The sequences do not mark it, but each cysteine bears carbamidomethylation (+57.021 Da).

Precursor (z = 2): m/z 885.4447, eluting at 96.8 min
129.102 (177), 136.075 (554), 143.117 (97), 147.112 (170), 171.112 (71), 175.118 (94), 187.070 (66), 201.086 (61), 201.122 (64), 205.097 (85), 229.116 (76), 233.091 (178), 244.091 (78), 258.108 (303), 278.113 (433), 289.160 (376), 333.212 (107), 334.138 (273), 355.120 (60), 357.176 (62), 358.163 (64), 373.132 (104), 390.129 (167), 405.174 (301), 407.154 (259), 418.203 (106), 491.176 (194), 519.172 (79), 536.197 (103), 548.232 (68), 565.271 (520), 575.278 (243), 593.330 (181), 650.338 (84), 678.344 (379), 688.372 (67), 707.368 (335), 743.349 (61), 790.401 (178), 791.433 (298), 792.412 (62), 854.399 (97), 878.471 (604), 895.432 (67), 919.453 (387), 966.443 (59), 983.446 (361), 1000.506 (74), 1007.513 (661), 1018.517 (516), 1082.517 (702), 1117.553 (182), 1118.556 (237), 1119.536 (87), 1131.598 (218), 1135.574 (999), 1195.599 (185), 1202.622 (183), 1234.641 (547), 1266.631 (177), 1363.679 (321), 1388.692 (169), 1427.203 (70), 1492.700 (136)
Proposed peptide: AVFGEAIVEM[Oxidation]GGPYSVK - 0.99
Modified residues: oxidation on M10; Elemental formula: C80H124N18O25S; Monoisotopic mass: 1768.8706 Da; Error: +2.4 ppm; Intensity explained: 41%; Bond coverage: 10 of 16; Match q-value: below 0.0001; Order not fixed by the main ion series: A1-V2, F3-E5, P13-Y14, S15-V16
Annotated peaks:
ion	m/z
y1-H2O	129.102
immonium Y	136.075
a2	143.117
y1	147.112
b2	171.112
internal GEA	258.108
y3	333.212
internal FGE	334.138
internal FGEA	405.174
b6	575.278
y5	593.330
b7	688.372
y7	707.368
y8-CH4SO	790.401
y8	854.399
y9-CH4SO	919.453
y9	983.446
y10-CH4SO	1018.517
y10	1082.517
y11-CH4SO	1131.598
y11	1195.599
y12	1266.631
y14-CH4SO	1388.692
Likely co-fragmented peptide: YNEEVQESLIFENR, 2+, precursor 885.42. Ions: y1 175.118, b2 278.113, y2 289.160, b3 407.154, y3 418.203, b4 536.197, y4 565.271, y6 791.433, y7 878.471, y8 1007.513, y9 1135.574, y10 1234.641, y11 1363.679

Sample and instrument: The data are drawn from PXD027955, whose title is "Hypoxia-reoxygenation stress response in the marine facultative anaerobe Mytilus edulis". In terms of species, the sample is from Mytilus edulis. Conditions of this sample: material: digestive gland mitochondria; extract: phosphoprotein enrichment; treatment: normoxic control. Protein digestion was performed with trypsin. Instrument for these spectra: Q Exactive.